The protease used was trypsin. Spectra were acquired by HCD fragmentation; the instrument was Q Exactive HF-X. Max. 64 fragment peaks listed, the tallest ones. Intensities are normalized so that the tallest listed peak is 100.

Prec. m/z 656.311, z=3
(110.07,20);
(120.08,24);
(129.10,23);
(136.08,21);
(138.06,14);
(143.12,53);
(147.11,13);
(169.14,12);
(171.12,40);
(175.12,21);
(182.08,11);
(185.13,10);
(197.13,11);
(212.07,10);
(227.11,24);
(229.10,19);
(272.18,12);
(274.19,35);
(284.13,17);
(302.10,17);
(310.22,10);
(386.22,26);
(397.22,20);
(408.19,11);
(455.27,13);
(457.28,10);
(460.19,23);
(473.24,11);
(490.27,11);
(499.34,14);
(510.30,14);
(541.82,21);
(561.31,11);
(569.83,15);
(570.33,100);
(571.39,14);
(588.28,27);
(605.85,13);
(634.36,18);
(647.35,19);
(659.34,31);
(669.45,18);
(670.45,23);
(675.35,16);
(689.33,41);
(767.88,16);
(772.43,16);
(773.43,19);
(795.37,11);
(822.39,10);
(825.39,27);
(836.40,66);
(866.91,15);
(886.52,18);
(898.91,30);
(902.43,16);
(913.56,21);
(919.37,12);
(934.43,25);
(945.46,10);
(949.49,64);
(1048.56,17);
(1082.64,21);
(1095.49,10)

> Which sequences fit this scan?
VAM(ox)DYADHVIFTSDNPR
Assignment confidence: 99%

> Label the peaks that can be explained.
836.40 y7
949.49 y8
143.12 a2
689.33 y6
171.12 b2
898.91 y15^2
825.39 y14^2
588.28 y5
386.22 y3
934.43 y16^2
120.08 F immonium
460.19 b8^2
175.12 y1
136.08 Y immonium
110.07 H immonium
1048.56 y9
902.43 y16-CH4SO^2
767.88 y13^2
866.91 y15-CH4SO^2
919.37 b8
272.18 y2

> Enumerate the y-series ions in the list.
y1, y2, y3, y5, y6, y7, y8, y9, y13, y14, y15 and y16.